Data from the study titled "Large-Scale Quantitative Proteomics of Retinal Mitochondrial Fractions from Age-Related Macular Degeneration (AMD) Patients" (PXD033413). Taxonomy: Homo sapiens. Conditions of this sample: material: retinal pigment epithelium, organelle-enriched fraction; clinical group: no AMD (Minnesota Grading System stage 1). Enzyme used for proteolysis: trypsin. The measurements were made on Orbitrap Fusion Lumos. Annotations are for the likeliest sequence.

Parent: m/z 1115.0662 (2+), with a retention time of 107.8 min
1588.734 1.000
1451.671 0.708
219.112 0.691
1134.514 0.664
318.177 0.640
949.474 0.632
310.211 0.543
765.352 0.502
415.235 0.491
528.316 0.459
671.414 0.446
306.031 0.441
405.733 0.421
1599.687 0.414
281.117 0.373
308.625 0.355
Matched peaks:
| m/z | ion |
|---|---|
| 318.177 | y3 +NGK |
| 765.352 | y7 |
| 1134.514 | y10 +TMH |
| 1451.671 | y13 +GFI |
| 1588.734 | y14 +H |
| 949.474 | y17 2+ +PVL |
| 219.112 | b2 +FA |
| 528.316 | b5 +LPV |
| 310.211 | int LPV |
Candidates, best first:
1. FALPVLHGFITMHSC(+57.02)SINGK - 90%
Modified residues: carbamidomethylation on C15 | Monoisotopic mass: 2228.1235 Da | Cleavages seen: 8 of 19 | Protein's organism: Homo sapiens | Measured neutral mass: 2228.118 Da